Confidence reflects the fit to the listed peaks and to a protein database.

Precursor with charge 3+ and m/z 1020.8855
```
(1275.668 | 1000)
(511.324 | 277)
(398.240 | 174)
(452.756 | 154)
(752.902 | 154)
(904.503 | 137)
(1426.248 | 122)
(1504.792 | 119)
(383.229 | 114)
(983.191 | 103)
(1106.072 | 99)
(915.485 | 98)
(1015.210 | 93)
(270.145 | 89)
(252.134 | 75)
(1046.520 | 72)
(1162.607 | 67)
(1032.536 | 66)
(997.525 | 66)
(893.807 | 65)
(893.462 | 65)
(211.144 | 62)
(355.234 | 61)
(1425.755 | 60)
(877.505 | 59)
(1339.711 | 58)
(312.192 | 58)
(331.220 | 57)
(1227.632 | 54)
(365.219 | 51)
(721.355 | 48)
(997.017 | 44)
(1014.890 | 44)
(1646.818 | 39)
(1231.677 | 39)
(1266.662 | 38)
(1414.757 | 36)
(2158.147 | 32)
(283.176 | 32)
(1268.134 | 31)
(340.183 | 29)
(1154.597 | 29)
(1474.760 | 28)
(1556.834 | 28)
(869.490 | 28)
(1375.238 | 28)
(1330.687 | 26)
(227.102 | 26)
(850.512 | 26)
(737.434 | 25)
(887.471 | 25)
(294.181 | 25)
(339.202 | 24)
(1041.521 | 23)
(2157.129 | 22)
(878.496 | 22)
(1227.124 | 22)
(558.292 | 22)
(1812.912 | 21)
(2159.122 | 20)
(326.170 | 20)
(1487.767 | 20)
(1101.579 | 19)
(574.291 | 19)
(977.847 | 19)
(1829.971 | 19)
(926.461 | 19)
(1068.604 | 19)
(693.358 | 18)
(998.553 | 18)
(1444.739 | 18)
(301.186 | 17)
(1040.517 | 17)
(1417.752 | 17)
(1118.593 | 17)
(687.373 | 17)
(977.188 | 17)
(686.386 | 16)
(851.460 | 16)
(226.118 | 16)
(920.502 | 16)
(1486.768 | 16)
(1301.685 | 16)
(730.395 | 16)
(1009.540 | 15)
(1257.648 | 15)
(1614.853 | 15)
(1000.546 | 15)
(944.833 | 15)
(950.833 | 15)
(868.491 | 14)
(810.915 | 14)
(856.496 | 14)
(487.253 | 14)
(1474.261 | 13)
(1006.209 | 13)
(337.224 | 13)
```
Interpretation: IPTAKPELFAYPLDWSIVDSILMERR, probability 0.99
PTMs: none
Molecular formula: C142H222N34O39S
Error: +6.3 ppm
Share of listed intensity explained: 83%
Protein: RNA-binding protein 25 (RBM25, P49756)
Protein positions: 745-770
Taxon: Homo sapiens
Residues whose order the peaks leave open: P12-D14, W15-S16, V18-D19, S20-E24
Fragment assignments: 331.220 = y2+ | 904.503 = y7+ | 452.756 = y7++ | 1118.593 = y9+ | 1504.792 = y12+ | 752.902 = y12++ | 997.017 = y16++ | 1032.536 = y17++ | 1106.072 = y18++ | 1162.607 = y19++ | 1227.124 = y20++ | 1275.668 = y21++ | 1339.711 = y22++ | 1375.238 = y23++ | 1425.755 = y24++ | 950.833 = y24+++ | 1474.261 = y25++ | 983.191 = y25+++ | 211.144 = b2+ | 312.192 = b3+ | 383.229 = b4+ | 511.324 = b5+ | 737.434 = b7+ | 850.512 = b8+ | 1068.604 = b10+ | 1231.677 = b11+ | 1556.834 = b14+ | 1829.971 = b16+ | 915.485 = b16++ | 2157.129 = b19+ | 686.386 = y5-H2O+ | 687.373 = y5-NH3+ | 887.471 = y7-NH3+ | 1101.579 = y9-NH3+ | 1301.685 = y11-NH3+ | 1486.768 = y12-H2O+ | 1487.767 = y12-NH3+ | 1266.662 = y21-H2O++ | 1330.687 = y22-H2O++ | 294.181 = b3-H2O+ | 365.219 = b4-H2O+ | 1812.912 = b16-NH3+ | 355.234 = a4+ | 1014.890 = precursor-H2O+++ | 1015.210 = precursor-NH3+++ | 227.102 = internal PE | 252.134 = internal PTA-H2O | 270.145 = internal PTA | 283.176 = internal TAK-H2O | 301.186 = internal TAK | 326.170 = internal PLD | 398.240 = internal PTAK | 487.253 = internal PELF | 558.292 = internal PELFA | 721.355 = internal PELFAY | 997.525 = y16++ 13C | 1227.632 = y20++ 13C | 1426.248 = y24++ 13C | 1474.760 = y25++ 13C | 2158.147 = b19+ 13C

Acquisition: Organism of origin: Homo sapiens. Recorded for this sample: strain: U2OS; treatment: hydroxyurea; time: 2 h; extract: His10-SUMO-2 conjugate purification (denaturing). Protease: trypsin. Fragmented by HCD.